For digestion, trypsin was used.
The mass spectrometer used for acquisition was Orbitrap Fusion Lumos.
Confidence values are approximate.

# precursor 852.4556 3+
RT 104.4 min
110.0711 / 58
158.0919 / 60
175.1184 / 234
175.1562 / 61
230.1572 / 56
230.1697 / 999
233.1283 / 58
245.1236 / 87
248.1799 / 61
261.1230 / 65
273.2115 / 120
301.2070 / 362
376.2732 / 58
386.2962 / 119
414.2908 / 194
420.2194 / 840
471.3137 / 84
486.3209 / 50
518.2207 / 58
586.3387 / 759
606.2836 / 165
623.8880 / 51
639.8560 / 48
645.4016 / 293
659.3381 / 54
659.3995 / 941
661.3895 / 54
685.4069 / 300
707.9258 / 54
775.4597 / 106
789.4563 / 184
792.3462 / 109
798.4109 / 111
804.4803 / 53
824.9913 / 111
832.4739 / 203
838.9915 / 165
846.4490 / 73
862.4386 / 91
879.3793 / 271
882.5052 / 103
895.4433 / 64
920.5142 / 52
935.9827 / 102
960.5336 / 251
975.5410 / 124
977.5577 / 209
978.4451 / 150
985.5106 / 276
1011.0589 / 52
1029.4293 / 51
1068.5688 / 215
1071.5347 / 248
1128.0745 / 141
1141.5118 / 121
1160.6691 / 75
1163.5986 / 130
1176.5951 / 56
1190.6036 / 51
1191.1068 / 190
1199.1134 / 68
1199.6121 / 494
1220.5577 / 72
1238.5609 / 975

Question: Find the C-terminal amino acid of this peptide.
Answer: The residue is arginine (R).

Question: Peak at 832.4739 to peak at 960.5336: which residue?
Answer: Taking the difference yields 128.0597, in agreement with glutamine (Q), residue mass 128.0586.

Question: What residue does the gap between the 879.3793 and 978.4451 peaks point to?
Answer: Here the gap is 99.0658, a match for valine (V) with its residue mass of 99.0684.

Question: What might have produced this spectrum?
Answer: (+229.16)-AIGDVFQK(+229.16)PYVSGEADSASR
Match confidence: high, 99%

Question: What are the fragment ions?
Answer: y1 = 175.1184 | y4 = 420.2194 | y6 = 606.2836 | y8 = 792.3462 | y9 = 879.3793 | y10 = 978.4451 | y11 = 1141.5118 | y12 = 1238.5609 | y13^2+ = 798.4109 | y14^2+ = 862.4386 | y15^2+ = 935.9827 | y16^2+ = 985.5106 | y18^2+ = 1071.5347 | y19^2+ = 1128.0745 | b1 = 301.2070 | b2 = 414.2908 | b3 = 471.3137 | b4 = 586.3387 | b5 = 685.4069 | b6 = 832.4739 | b7 = 960.5336 | b8^2+ = 659.3995 | b9^2+ = 707.9258 | b10^2+ = 789.4563 | b11^2+ = 838.9915 | b12^2+ = 882.5052 | b14^2+ = 975.5410 | b15^2+ = 1011.0589 | b16^2+ = 1068.5688 | y1-17 = 158.0919 | y2-17 = 245.1236 | y5-17 = 518.2207 | y12-18 = 1220.5577 | a1 = 273.2115 | a2 = 386.2962 | a6 = 804.4803 | prec-18^3+ = 846.4490 | int. PY-28 = 233.1283 | int. PY = 261.1230 | int. QK(+229.16) = 486.3209 | tag ion = 230.1697

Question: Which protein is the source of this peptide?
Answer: PPM-type phosphatase domain-containing protein (PPM1F, A0ABI8A8B7), residues 327 to 346.

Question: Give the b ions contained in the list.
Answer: b1, b2, b3, b4, b5, b6, b7, b8, b9, b10, b11, b12, b14, b15 and b16.